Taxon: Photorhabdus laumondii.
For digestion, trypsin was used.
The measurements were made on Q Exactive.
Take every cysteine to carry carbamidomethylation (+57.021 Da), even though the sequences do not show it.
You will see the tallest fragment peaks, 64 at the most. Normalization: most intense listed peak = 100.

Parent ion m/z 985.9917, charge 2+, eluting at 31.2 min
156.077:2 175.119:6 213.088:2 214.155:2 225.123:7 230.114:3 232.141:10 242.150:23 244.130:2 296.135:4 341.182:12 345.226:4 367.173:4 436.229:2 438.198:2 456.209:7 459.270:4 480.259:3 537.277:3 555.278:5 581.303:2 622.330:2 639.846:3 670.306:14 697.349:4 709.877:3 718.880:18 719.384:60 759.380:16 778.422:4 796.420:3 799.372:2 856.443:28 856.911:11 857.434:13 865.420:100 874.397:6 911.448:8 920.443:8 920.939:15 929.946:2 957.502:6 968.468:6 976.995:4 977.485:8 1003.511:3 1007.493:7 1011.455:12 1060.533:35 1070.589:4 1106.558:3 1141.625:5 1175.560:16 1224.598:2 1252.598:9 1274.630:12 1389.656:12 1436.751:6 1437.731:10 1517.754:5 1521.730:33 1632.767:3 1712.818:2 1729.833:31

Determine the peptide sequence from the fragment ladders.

With a charge of 2+, the precursor at m/z 985.9917 amounts to 1969.969 Da as a neutral molecule.

Reading the y ions from the C-terminus, with water plus a proton (19.018) as the start:
y1 175.119: +156.101 = R
y2 232.141: +57.022 = G
y3 345.226: +113.085 = L/I
y4 459.270: +114.044 = N
y5 622.330: +163.060 = Y
y6 719.384: +97.054 = P
y7 856.443: +137.059 = H
y8 1003.511: +147.068 = F
y9 1060.533: +57.022 = G
y10 1175.560: +115.027 = D
y11 1274.630: +99.070 = V
y12 1389.656: +115.026 = D
y13 1517.754: +128.098 = K
y14 1632.767: +115.013 = D
y15 1729.833: +97.066 = P
Whole peptide (MH+) minus the last y ion: 241.14 = a gap that may be L/I + Q (this step gives no order)

b series | from N-terminus | start H+ (1.007):
b2 242.150: +241.143 = a gap that may be L/I + Q (this step gives no order)
b? 697.349: +455.199 = residues left unassigned
b? 796.420: +99.071 = V
b? 911.448: +115.028 = D
b? 968.468: +57.020 = G
b? 1252.598: +284.130 = a gap that may be F + H (this step gives no order)

These singly charged ions give only part of the sequence: [241.143]PDKDVDGFHPYNLGR. L stands for leucine or isoleucine, which have the same mass.

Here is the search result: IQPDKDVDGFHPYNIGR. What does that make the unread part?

Gap 241.143 -> IQ (241.143)
Its calculated mass is 1969.965 Da, and the precursor gives 1969.969.

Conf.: 99%
Peak labels: {"175.119": "y(1)", "232.141": "y(2)", "345.226": "y(3)", "459.270": "y(4)", "622.330": "y(5)", "719.384": "y(6)", "856.443": "y(7)", "1003.511": "y(8)", "1060.533": "y(9)", "1175.560": "y(10)", "1274.630": "y(11)", "1389.656": "y(12)", "1517.754": "y(13)", "759.380": "y(13)++", "1632.767": "y(14)", "1729.833": "y(15)", "865.420": "y(15)++", "242.150": "b(2)", "697.349": "b(6)", "796.420": "b(7)", "911.448": "b(8)", "968.468": "b(9)", "1252.598": "b(11)", "1712.818": "y(15)-NH3", "856.911": "y(15)-NH3++", "920.443": "y(16)-H2O++", "920.939": "y(16)-NH3++", "225.123": "b(2)-NH3", "214.155": "a(2)", "1224.598": "a(11)", "977.485": "precursor-NH3++", "213.088": "int(PD)", "244.130": "int(DK)", "341.182": "int(PDK)", "456.209": "int(PDKD)", "555.278": "int(PDKDV)", "670.306": "int(PDKDVD)", "857.434": "y(7) isotope"}